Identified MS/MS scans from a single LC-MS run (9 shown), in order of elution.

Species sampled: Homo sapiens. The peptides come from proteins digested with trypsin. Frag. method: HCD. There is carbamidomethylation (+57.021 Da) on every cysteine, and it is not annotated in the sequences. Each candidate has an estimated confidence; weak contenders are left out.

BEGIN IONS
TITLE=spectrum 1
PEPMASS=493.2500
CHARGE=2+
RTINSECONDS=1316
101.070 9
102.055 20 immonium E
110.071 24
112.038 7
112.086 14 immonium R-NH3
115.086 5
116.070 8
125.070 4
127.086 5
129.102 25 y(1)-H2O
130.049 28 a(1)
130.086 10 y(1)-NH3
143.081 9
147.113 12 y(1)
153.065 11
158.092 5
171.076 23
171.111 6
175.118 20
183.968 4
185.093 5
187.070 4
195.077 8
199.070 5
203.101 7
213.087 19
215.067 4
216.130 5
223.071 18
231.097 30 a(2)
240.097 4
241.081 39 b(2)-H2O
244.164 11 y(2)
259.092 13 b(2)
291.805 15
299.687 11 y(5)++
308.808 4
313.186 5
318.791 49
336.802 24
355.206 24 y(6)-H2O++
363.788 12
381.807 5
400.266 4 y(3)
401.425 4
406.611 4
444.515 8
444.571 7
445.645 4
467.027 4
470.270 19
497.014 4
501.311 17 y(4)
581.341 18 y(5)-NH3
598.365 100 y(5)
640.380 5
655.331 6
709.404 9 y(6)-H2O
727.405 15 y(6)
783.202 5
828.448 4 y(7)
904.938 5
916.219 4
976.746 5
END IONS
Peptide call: (ac)-DTEPTRPK (99%)

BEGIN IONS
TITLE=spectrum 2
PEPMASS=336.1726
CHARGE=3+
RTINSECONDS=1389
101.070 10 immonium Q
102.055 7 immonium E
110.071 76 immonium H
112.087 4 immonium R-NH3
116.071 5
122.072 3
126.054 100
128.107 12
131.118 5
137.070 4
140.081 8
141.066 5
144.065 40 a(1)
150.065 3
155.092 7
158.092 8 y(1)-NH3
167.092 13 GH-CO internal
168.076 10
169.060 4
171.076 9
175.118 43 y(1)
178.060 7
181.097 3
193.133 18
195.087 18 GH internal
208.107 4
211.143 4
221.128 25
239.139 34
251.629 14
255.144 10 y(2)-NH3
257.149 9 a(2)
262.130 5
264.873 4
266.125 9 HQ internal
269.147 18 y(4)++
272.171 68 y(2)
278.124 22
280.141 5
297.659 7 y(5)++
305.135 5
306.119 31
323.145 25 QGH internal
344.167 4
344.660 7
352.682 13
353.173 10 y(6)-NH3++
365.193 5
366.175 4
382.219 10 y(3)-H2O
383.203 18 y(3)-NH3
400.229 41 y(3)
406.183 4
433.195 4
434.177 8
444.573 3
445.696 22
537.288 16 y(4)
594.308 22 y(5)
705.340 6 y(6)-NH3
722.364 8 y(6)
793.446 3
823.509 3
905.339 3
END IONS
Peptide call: (ac)-EIQGHQPR (99%)

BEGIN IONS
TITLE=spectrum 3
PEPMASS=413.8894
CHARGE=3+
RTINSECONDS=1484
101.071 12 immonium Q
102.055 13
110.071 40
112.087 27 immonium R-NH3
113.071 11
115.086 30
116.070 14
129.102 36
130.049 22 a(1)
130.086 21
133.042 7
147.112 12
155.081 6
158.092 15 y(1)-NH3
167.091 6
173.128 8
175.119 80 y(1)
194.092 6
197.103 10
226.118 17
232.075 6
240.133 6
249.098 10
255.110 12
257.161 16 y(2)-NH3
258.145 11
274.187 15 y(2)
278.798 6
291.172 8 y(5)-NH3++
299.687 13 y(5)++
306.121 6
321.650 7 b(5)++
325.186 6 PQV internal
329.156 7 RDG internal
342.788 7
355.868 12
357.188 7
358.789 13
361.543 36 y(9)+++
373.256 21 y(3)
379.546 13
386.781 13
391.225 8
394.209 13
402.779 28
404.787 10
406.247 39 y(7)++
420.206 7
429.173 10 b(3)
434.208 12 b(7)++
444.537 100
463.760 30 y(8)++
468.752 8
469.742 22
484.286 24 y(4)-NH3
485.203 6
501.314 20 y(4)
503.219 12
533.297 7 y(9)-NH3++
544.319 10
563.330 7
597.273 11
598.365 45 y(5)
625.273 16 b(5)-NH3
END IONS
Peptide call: (ac)-DRDGRPQVVR (99%)

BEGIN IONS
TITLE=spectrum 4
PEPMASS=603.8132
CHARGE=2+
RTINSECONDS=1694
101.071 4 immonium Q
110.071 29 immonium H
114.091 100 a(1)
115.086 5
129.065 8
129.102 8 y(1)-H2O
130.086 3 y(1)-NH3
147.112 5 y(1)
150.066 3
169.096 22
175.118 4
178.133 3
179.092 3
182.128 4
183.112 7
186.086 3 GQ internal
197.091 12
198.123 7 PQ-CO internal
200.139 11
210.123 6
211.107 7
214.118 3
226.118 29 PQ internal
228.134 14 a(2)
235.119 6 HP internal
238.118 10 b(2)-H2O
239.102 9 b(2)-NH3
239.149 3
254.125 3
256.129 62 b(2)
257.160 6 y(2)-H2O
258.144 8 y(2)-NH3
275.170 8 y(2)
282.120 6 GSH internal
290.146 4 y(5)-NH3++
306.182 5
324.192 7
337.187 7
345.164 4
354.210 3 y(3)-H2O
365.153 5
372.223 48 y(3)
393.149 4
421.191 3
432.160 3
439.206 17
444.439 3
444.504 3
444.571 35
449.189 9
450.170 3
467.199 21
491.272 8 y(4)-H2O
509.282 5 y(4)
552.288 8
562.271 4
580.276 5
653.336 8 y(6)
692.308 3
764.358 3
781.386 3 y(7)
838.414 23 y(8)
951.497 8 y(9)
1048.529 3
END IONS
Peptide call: (ac)-VNIGQGSHPQK (99%)

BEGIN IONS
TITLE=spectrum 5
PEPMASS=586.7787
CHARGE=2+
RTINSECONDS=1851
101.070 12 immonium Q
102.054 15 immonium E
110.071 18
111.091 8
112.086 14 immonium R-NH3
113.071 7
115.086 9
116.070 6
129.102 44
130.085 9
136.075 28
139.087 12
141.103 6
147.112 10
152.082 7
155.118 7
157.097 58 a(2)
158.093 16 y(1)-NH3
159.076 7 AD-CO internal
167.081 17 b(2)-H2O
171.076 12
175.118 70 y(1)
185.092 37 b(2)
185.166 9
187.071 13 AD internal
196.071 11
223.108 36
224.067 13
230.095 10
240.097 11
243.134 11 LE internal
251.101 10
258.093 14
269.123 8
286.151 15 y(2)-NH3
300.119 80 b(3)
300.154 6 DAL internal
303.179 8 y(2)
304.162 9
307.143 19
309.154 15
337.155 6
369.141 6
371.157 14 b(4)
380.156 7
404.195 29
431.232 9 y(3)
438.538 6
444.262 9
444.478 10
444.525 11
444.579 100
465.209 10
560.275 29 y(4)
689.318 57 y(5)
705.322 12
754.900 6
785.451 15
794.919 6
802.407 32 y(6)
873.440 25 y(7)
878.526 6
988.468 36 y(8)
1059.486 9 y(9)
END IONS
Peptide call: (ac)-AADALEEQQR (99%)

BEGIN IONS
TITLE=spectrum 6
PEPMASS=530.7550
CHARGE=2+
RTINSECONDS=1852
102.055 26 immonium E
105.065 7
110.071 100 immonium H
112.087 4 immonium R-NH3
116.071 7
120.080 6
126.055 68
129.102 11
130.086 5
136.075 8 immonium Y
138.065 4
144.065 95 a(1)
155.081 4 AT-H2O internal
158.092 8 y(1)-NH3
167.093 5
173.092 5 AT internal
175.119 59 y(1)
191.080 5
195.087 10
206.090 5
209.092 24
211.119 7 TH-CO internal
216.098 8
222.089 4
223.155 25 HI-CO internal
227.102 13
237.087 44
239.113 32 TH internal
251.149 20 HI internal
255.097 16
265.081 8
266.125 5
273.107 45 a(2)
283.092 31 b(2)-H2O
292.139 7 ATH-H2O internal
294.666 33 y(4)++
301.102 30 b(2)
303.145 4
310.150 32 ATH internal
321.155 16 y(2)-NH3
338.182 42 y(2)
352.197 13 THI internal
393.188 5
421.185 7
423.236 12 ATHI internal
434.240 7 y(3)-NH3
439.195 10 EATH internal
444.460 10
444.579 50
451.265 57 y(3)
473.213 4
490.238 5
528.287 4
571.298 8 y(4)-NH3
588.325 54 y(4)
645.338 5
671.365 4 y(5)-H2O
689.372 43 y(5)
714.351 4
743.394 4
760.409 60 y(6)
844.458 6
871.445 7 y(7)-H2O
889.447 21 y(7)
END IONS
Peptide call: (ac)-EEATHIYR (99%)

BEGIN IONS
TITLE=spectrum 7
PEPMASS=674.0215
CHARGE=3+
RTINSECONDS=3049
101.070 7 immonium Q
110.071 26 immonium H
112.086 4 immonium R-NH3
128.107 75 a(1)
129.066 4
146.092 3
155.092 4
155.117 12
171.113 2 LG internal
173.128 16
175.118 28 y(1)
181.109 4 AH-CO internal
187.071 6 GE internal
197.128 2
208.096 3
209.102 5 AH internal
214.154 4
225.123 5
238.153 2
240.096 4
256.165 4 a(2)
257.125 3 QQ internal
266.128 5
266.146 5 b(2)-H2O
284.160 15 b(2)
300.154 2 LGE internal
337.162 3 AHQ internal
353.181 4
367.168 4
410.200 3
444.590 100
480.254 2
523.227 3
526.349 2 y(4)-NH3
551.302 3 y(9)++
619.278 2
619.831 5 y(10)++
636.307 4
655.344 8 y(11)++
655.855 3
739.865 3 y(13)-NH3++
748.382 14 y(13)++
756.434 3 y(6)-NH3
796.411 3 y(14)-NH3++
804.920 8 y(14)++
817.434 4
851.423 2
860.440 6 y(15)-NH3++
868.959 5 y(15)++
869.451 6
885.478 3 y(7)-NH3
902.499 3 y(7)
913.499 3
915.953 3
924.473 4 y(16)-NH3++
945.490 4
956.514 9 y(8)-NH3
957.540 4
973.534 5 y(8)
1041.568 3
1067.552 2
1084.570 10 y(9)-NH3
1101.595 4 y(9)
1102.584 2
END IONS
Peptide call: (ac)-LQQLGEAHQAETEVLRR (99%)

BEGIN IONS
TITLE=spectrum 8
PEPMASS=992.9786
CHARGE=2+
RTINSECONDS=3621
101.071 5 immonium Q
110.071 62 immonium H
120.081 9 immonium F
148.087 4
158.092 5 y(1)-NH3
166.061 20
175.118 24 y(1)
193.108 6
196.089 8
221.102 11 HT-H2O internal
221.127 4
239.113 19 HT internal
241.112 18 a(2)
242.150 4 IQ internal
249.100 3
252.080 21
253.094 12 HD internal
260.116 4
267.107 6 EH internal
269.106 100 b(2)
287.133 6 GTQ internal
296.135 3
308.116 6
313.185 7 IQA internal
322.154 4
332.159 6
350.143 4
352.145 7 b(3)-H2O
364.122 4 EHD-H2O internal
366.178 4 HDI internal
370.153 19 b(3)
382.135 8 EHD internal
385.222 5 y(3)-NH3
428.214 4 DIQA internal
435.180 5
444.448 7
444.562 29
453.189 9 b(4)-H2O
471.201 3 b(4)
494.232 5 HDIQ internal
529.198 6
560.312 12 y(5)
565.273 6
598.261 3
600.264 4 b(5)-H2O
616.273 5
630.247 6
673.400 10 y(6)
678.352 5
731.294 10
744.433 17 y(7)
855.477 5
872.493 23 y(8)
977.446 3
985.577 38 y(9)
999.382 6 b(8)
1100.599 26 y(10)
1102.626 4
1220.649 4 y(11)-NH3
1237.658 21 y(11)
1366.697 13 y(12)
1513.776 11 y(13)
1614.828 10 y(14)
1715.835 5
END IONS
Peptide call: MHTTFEHDIQALGTQVR at M+1 (90%)

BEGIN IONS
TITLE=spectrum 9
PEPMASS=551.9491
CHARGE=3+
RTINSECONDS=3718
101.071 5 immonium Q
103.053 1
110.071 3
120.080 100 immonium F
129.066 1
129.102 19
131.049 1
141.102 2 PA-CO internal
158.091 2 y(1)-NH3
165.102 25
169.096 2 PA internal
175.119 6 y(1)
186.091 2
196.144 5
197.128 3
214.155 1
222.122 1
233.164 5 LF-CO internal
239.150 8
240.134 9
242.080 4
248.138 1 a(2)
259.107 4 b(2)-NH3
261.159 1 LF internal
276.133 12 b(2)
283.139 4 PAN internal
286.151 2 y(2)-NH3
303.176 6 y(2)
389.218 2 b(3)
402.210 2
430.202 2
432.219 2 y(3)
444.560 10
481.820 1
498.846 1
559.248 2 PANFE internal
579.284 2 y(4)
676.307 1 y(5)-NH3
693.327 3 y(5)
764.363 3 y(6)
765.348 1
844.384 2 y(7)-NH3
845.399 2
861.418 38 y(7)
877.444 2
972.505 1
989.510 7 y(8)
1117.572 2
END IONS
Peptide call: FQLFQ(deam)KPANFEQR (85%); or FQLFQKPANFEQR at M+1 (15%)